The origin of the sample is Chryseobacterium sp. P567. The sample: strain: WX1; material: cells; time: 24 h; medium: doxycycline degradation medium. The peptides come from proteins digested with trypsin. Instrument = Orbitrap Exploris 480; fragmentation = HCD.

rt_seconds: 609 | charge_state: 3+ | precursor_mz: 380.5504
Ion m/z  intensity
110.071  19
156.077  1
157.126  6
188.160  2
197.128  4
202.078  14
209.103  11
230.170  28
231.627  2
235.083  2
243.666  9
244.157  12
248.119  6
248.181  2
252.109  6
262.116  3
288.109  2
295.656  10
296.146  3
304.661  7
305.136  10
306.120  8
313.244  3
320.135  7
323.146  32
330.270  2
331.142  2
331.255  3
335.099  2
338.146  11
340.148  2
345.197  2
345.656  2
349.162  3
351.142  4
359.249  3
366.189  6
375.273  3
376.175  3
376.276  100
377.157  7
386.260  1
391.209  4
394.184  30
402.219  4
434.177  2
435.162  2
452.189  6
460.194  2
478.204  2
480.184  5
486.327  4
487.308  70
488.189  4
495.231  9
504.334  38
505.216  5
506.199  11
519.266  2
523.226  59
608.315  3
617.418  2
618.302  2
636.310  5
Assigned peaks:
ion	m/z
imm H	110.07
int(HA)	209.10
cleaved tag	230.17
y(2)-NH3^2	244.16
int(NH)	252.11
b(5)^2	262.12
b(3)-H2O	305.14
b(3)-NH3	306.12
int(HAE-H2O)	320.14
b(3)	323.15
int(HAE)	338.15
y(1)-NH3	359.25
a(4)	366.19
b(4)-H2O	376.18
y(1)	376.28
b(4)-NH3	377.16
b(4)	394.18
int(NHAE)	452.19
y(2)-H2O	486.33
y(2)-NH3	487.31
a(5)	495.23
y(2)	504.33
b(5)-H2O	505.22
b(5)-NH3	506.20
b(5)	523.23
a(6)	608.32
y(3)	617.42
b(6)-H2O	618.30
b(6)	636.31
Peptide call: ANHAEIQK(tmt)
Probability: 0.99
Other candidates: none
Modified residues: a TMT 6/10/11-plex tag on K8; Precursor mass error: -0.3 ppm; Explained intensity: 80%; Cleavages seen: 5 of 7; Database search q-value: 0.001